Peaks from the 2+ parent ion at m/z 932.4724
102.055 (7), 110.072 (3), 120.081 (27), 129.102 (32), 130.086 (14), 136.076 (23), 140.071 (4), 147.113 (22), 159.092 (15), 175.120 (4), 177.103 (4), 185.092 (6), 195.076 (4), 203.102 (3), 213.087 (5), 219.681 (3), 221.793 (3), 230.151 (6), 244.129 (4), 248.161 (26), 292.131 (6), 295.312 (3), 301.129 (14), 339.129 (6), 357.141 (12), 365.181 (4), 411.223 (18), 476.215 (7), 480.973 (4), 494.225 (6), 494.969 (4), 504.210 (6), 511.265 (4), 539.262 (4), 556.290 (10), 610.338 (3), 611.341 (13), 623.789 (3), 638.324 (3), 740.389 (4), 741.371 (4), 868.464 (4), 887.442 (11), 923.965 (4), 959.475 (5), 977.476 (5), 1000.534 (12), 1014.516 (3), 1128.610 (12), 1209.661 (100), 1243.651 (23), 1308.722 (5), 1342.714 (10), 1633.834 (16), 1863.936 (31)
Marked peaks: y1 +K = 147.113 | y2 +T = 248.161 | y3 +Y = 411.223 | y5 +SL = 611.341 | y6 +E = 740.389 | y7 +F = 887.442 | y8 +L = 1000.534 | y9 +K = 1128.610 | y10 +D = 1243.651 | y11 +V = 1342.714 | y14 +SGF = 1633.834 | b9 = 977.476 | y1-H2O = 129.102 | y1-NH3 = 130.086 | y2-H2O = 230.151 | b2-H2O = 213.087 | b4-H2O = 357.141 | b5-H2O = 504.210 | b9-H2O = 959.475 | a1 = 102.055 | a2 = 203.102 | p-NH3^2 = 923.965 | p = 1863.936 | internal DK = 244.129 | internal SGF = 292.131 | immonium F = 120.081 | immonium Y = 136.076
Proposed sequence: ETSGFVDKLFESLYTK (confidence 99%)
Modifications: none
Chemical formula: C86H130N18O28
Calculated monoisotopic mass: 1862.9302 Da
Mass error: +0.0 ppm
Cleavages seen: 11 of 15
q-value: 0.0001
From protein: RNA-binding protein 27 (RBM27, Q9P2N5)
Position in protein: 60-75
Taxon: Homo sapiens
Neutral mass: 1862.930 Da
Residues the ladder does not order: E1-T2, S3-F5, S12-L13

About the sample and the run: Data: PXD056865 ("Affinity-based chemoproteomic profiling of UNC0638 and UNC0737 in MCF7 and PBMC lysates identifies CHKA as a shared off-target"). The sample material stems from Homo sapiens. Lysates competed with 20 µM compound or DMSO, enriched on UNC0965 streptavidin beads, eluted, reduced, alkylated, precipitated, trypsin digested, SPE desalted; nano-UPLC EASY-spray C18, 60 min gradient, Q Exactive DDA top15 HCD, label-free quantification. Conditions of this sample: strain: MCF7; material: whole cell lysate; extract: affinity pull-down on immobilised UNC0965 (biotinylated UNC0638). enzyme=trypsin. Analysis was carried out on Q Exactive. Peaks come from MaxQuant's processed lists, in which most multiply charged fragments are given as 1+.